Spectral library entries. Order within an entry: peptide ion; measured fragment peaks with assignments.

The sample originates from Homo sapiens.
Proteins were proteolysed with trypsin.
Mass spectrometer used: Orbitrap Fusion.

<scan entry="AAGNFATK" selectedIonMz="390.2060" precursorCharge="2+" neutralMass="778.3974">
<masses>708.372 637.331 620.313 619.323 580.316 562.291 530.334 490.318 490.241 474.206 473.217 466.269 456.190 446.208 433.218 416.197 401.289 378.143 376.198 373.152 372.235 362.184 361.187 345.159 332.955 319.199 319.142 302.153 301.191 288.205 274.120 262.119 249.099 248.161 244.167 243.109 230.151 221.104 219.113 215.139 212.139 205.098 191.118 187.108 176.081 175.119 173.497 173.093 172.072 167.034 158.093 155.082 155.046 147.113 143.082 136.076 130.086 129.102 129.066 120.081 116.071 115.087 112.087 110.071</masses>
<heights>27 80 9 6 10 4 14 4 55 5 7 16 4 5 18 7 11 9 5 6 12 7 12 9 6 27 27 4 5 10 10 6 19 35 5 7 9 17 7 4 5 5 8 4 6 29 5 6 19 5 8 4 4 28 48 5 16 44 6 80 5 100 5 16</heights>
<ann>"y7" "y6" "y6-17" "y6-18" "y5" "y5-18" "" "" "" "" "" "y4" "" "" "" "" "" "" "" "" "" "" "" "" "" "y3" "int GNF" "" "y3-18" "" "" "int NF" "" "y2" "" "int AGN" "y2-18" "" "int FA" "" "" "" "int FA-28" "" "" "" "" "int AT" "int GN" "" "" "int AT-18" "" "y1" "b2" "" "y1-17" "y1-18" "int AG" "immonium F" "" "a2" "" ""</ann>
</scan>
Match confidence: almost certain

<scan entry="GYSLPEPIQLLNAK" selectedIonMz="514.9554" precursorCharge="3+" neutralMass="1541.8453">
<masses>1122.660 1025.606 896.562 879.536 799.509 750.456 727.364 726.351 686.425 679.411 678.388 669.401 668.414 647.309 629.298 619.318 601.303 565.299 561.834 558.365 552.829 540.319 523.294 518.266 500.254 466.232 452.287 448.785 445.280 440.271 437.242 428.253 421.211 409.248 403.200 393.216 375.205 358.178 355.236 341.220 340.201 339.205 334.710 332.195 324.157 315.168 308.126 290.115 284.125 242.151 228.135 227.103 221.093 218.150 211.145 201.124 199.108 197.129 193.098 183.150 173.129 147.113 136.076 129.102</masses>
<heights>9 5 68 4 12 4 4 5 63 3 3 37 13 12 19 4 4 3 11 40 4 4 7 5 5 4 7 33 32 3 6 3 6 3 15 4 10 4 4 4 3 18 10 26 19 8 25 32 4 7 6 50 28 12 12 5 36 3 100 29 21 7 49 6</heights>
<ann>"y10" "y9" "y8" "y8-17" "y7" "" "" "b7-18" "y6" "" "int PEPIQL" "y6-17" "" "b6" "b6-18" "" "" "int PEPIQ" "y10^2+" "y5" "y10-18^2+" "" "" "b5" "b5-18" "" "int PIQL" "y8^2+" "y4" "y8-17^2+" "int LPEP" "y4-17" "b4" "" "b4-18" "a4" "" "" "int IQL" "int LLN" "" "int PIQ" "" "y3" "int PEP" "y3-17" "b3" "b3-18" "" "int IQ" "int LN" "int PE" "b2" "y2" "int LP" "y2-17" "int PE-28" "" "a2" "int LP-28" "" "y1" "immonium Y" "y1-18"</ann>
</scan>
Match confidence: almost certain

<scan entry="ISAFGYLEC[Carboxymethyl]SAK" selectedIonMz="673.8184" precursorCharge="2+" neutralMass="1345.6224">
<masses>1233.552 1146.521 1075.486 928.619 928.414 871.394 855.373 734.389 708.329 644.802 621.340 595.244 577.239 560.281 526.229 481.826 466.200 458.263 443.226 436.213 432.248 411.209 391.875 391.237 363.169 305.185 288.820 272.163 254.151 243.134 227.173 227.082 221.129 219.115 216.098 215.139 213.089 212.106 207.153 201.124 199.181 191.119 185.166 185.090 183.113 175.119 173.471 173.128 159.092 159.077 147.113 136.086 136.076 130.086 130.065 129.439 129.112 129.102 124.972 120.081 111.697 110.348 110.071</masses>
<heights>37 40 47 6 98 33 5 6 31 5 20 30 9 6 6 7 29 6 6 4 5 7 5 7 6 9 5 12 52 8 5 4 12 5 5 8 5 4 4 28 9 16 12 6 49 14 100 24 7 7 12 4 24 10 4 3 5 23 3 42 3 2 6</heights>
<ann>"y11" "y10" "y9" "" "y8" "y7" "" "b7-18" "y6" "" "" "y5" "y5-18" "" "" "" "y4" "" "" "" "" "" "" "" "int SAFG" "y3" "" "b3" "b3-18" "int LE" "" "" "" "int AF" "" "int LE-28" "" "" "" "b2" "" "int AF-28" "" "" "b2-18" "" "" "a2" "" "int SA" "y1" "" "immonium Y" "y1-17" "" "" "" "y1-18" "" "immonium F" "" "" ""</ann>
</scan>
Match confidence: almost certain

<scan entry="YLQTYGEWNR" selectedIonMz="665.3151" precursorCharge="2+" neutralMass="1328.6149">
<masses>1166.556 1067.506 1053.481 1036.459 1035.471 1018.449 995.405 925.422 911.427 908.405 907.421 897.522 881.403 848.354 824.376 719.309 715.343 661.311 653.084 644.288 625.350 604.287 574.785 562.216 560.284 523.259 518.240 509.234 506.265 488.254 475.244 458.219 412.695 410.175 405.217 387.200 360.202 358.141 330.148 289.164 277.157 265.120 249.161 244.167 242.151 237.124 235.146 235.122 230.115 213.088 212.104 202.120 195.077 187.072 185.093 184.109 175.120 159.092 147.114 136.076 131.119 129.103 120.081 110.072</masses>
<heights>6 5 67 28 15 6 4 100 5 5 3 4 5 4 66 3 8 78 3 4 4 12 4 4 5 4 36 12 4 5 32 6 4 4 10 3 4 3 4 6 24 5 91 4 7 9 4 4 8 5 13 3 3 4 6 3 12 3 3 95 3 8 11 3</heights>
<ann>"y9" "" "y8" "y8-17" "y8-18" "" "" "y7" "" "" "" "" "" "" "y6" "" "" "y5" "" "y5-17" "" "y4" "y9-18^2+" "" "" "" "y8-18^2+" "" "b4" "b4-18" "y3" "y3-17" "y6^2+" "" "b3" "" "" "" "" "y2" "b2" "int TY" "a2" "" "int LQ" "int TY-28" "" "" "int QT" "" "int QT-18" "int QT-28" "" "int GE" "" "" "y1" "immonium W" "" "immonium Y" "" "" "" ""</ann>
</scan>
Match confidence: almost certain